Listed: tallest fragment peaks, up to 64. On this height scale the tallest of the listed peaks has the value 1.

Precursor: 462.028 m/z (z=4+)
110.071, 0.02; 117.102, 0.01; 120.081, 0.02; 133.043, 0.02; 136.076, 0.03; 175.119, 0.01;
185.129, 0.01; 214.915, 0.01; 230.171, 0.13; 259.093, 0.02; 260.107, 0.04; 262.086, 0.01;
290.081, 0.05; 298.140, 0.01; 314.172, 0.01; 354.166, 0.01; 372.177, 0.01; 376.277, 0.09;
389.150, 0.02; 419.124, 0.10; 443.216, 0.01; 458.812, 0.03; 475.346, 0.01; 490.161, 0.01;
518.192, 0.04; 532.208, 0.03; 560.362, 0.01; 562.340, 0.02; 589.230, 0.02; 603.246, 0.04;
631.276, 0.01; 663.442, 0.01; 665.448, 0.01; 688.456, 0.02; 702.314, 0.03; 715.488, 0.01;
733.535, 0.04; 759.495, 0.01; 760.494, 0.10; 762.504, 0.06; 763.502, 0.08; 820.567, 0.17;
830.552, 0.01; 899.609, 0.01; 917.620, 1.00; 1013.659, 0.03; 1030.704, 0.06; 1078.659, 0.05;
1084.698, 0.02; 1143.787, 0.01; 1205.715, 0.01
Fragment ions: y(1) at 376.28; y(2) at 733.54; y(3) at 820.57; y(4) at 917.62; y(5) at 1030.70; y(6) at 1143.79; b(2) at 260.11; b(3) at 389.15; b(4) at 518.19; b(5) at 631.28; b(6) at 702.31; y(4)-H2O at 899.61; IA internal at 185.13; EE internal at 259.09; C[+57.0215]E-CO internal at 262.09; C[+57.0215]E internal at 290.08; EIA internal at 314.17; EEI-H2O internal at 354.17; EEI internal at 372.18; C[+57.0215]EE internal at 419.12; EEIA internal at 443.22; C[+57.0215]EEI internal at 532.21; C(cam) immonium at 133.04; whole tag at 230.17
Match: VC[+57.0215]EEIAIIPSK[+229.1629]K[+229.1629], probability 99%
Mods: carbamidomethylation on C2, a TMT 6/10/11-plex tag on K11 and a TMT 6/10/11-plex tag on K12 | Formula: C77[13C]8H147N17[15N]2O23S | Bond coverage: 10 of 11 | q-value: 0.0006 | Order taken from the database: V1-C2

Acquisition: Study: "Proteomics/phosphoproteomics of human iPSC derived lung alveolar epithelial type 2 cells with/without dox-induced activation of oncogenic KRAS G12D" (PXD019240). This one is from Homo sapiens. Experimental condition: strain: iPSC line with NKX2-1 GFP and SFTPC tdTomato reporters; material: iPSC-derived alveolar epithelial type 2 cells; genotype: doxycycline-inducible KRAS G12D in AAVS1; extract: whole proteome; tmt mix: doxycycline vs vehicle. Digestion: trypsin. The peptides were measured on Q Exactive HF-X. The software merged each recognised isotope cluster into one peak at charge 1.